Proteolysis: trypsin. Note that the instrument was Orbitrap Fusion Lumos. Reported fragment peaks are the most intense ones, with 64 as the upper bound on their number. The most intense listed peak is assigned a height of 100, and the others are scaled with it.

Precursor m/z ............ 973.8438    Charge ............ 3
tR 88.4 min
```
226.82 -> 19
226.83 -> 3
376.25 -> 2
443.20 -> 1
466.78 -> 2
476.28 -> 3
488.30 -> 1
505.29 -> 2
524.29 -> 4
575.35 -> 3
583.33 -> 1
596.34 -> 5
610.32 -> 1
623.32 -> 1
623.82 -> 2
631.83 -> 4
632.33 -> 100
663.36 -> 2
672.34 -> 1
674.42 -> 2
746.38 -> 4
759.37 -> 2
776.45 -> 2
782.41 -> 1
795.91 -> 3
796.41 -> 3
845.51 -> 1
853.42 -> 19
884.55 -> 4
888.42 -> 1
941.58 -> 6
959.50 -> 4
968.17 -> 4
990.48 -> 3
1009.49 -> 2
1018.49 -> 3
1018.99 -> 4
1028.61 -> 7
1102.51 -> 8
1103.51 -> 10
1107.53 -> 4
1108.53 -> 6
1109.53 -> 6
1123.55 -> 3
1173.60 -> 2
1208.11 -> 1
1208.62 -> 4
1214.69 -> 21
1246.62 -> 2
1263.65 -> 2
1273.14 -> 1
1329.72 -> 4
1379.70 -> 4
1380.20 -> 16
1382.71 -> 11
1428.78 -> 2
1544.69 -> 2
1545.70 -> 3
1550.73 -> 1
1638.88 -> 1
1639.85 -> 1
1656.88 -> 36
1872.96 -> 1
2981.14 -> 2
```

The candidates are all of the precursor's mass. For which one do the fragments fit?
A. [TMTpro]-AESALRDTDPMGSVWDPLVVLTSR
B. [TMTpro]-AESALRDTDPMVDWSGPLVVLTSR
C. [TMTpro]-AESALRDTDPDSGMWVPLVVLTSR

Answer: B, [TMTpro]-AESALRDTDPMVDWSGPLVVLTSR.

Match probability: 99%
Interpreted peaks: 376.25 is b1 | 443.20 is int. DPMV | 466.78 is b6++ | 476.28 is y4 | 505.29 is b2 | 524.29 is b7++ | 575.35 is y5 | 623.32 is b9-H2O++ | 632.33 is b9++ | 663.36 is b4 | 672.34 is b10-NH3++ | 674.42 is y6 | 746.38 is b11++ | 776.45 is b5 | 795.91 is b12++ | 796.41 is b12++ M+1 | 853.42 is b13++ | 884.55 is y8 | 941.58 is y9 | 968.17 is prec-NH3+++ | 1009.49 is b16-H2O++ | 1018.49 is b16++ | 1018.99 is b16++ M+1 | 1028.61 is y10 | 1123.55 is b18++ | 1208.11 is y22++ | 1208.62 is y22++ M+1 | 1214.69 is y11 | 1246.62 is b9-NH3 | 1263.65 is b9 | 1329.72 is y12 | 1428.78 is y13 | 1638.88 is y15-H2O | 1639.85 is y15-NH3 | 1656.88 is y15 | 1872.96 is y17